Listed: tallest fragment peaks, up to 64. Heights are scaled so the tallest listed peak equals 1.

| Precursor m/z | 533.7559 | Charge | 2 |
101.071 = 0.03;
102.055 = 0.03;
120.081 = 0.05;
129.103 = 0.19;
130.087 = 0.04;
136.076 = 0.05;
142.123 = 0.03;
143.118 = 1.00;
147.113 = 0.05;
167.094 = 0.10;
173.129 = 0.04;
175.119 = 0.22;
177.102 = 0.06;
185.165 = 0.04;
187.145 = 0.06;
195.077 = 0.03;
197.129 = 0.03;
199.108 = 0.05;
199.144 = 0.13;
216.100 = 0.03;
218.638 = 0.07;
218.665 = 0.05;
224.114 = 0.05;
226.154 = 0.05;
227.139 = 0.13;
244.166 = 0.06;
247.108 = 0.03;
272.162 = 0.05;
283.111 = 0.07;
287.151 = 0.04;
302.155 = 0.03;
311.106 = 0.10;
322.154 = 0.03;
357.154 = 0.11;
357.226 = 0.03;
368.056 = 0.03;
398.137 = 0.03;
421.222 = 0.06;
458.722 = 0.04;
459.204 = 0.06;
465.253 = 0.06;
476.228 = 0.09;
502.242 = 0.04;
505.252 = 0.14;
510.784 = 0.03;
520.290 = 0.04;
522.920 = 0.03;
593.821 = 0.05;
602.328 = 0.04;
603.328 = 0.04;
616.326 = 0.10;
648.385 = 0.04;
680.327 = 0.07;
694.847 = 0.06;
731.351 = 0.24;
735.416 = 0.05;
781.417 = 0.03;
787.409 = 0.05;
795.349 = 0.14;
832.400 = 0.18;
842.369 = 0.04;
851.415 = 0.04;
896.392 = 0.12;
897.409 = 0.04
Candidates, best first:
1) [Carbamidomethyl]-LTDC[Carbamidomethyl]VVM[Oxidation]R - good
Modifications: carbamidomethylation on the N-terminus, carbamidomethylation on C4 and oxidation on M7 | Elemental formula: C42H75N13O15S2 | Precursor mass error: +2.4 ppm | Backbone bonds with an ion: 7 of 7 | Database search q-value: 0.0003 | Order not fixed by the main ion series: none
Fragment ions: a1 = 143.118, y1 = 175.119, a2 = 244.166, b2 = 272.162, y2 = 322.154, y3-CH4SO = 357.226, y3 = 421.222, y4 = 520.290, y5-CH4SO = 616.326, y5 = 680.327, y6-CH4SO = 731.351, y6 = 795.349, y7-CH4SO = 832.400, y7 = 896.392

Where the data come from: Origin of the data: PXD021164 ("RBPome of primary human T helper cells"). In terms of species, the sample is from Homo sapiens. Experimental condition: material: CD4+ T helper cells (TH0 culture); treatment: UV crosslinking; extract: oligo-dT RNA interactome capture eluate, RNase treated. Protein digestion was performed with trypsin. Tandem mass spectra were obtained on Q Exactive HF by means of HCD fragmentation.